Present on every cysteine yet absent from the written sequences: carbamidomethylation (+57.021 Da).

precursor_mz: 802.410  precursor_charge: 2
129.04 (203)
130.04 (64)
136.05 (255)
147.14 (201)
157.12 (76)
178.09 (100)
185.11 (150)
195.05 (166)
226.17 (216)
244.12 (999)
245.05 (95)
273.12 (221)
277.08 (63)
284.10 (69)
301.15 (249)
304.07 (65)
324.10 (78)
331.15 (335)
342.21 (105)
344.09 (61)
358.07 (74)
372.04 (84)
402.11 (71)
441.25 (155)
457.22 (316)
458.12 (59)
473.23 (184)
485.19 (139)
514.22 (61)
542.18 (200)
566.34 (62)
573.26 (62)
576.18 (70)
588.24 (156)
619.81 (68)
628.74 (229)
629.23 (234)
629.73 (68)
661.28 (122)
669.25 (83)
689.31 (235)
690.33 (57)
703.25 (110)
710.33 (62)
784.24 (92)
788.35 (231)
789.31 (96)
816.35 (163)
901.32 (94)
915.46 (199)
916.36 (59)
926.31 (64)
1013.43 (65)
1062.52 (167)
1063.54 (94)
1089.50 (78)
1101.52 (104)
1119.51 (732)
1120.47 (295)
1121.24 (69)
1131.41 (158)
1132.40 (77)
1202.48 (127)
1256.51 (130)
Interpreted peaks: y2 244.12; y11 1119.51; y3 331.15; a4 457.22; y11 M+1 1120.47; Y immonium 136.05; b6 689.31; y12++ 629.23; b7 788.35; y2-H2O 226.17; y1-H2O 129.04; y1 147.14; b5 542.18; y9 915.46; y5 473.23; y10 1062.52; y8 816.35; b10 1131.41; y6 588.24; b2 185.11; b4 485.19; y12 1256.51; b11 1202.48; a6 661.28; y7 703.25; y11-H2O 1101.52; b7 M+1 789.31; y10 M+1 1063.54; b8 901.32; b10 M+1 1132.40; a2 157.12; y4 402.11; y12-H2O++ 619.81; b10++ 566.34; y13++ 710.33; a5 514.22; y9 M+1 916.36; b6 M+1 690.33
Peptide: IAYHGFVLDDAASPK - 99%
Modified residues: none; Elemental formula: C74H110N18O22; Monoisotopic mass: 1602.8042 Da; Matched intensity: 74%; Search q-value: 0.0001; Neutral mass: 1602.805 Da; Order taken from the database: I1-A2

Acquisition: Proteins were proteolysed with trypsin. Precursors were fragmented using HCD. Fragment tolerance: 0.5 m/z.